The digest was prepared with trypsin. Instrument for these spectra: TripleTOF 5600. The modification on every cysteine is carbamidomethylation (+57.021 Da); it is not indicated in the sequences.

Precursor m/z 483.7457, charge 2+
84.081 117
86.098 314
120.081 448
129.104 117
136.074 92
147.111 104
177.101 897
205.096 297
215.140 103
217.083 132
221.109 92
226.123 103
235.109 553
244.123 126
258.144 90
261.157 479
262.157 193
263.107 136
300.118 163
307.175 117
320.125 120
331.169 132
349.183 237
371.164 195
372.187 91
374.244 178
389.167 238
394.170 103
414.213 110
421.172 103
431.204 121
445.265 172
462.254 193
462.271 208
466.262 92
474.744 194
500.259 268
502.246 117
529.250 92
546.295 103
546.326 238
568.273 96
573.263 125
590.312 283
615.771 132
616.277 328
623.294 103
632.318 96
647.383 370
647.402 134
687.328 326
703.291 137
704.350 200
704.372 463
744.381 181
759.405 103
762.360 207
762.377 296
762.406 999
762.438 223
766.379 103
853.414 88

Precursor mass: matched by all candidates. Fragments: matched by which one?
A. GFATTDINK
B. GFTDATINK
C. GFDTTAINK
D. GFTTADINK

Chosen: C (GFDTTAINK). The counts of b and y ions that match are 6 for A, 7 for B, 9 for C and 5 for D.

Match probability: 0.90
Assignments: imm. K-NH3 84.08, imm. L/I 86.10, imm. F 120.08, y1-H2O 129.10, y1 147.11, a2 177.10, b2 205.10, y2 261.16, b3 320.13, y3 374.24, internal-DTTA 389.17, b4 421.17, p-H2O²⁺ 474.74, y5 546.33, y6 647.38, y7-H2O 744.38, y7 762.41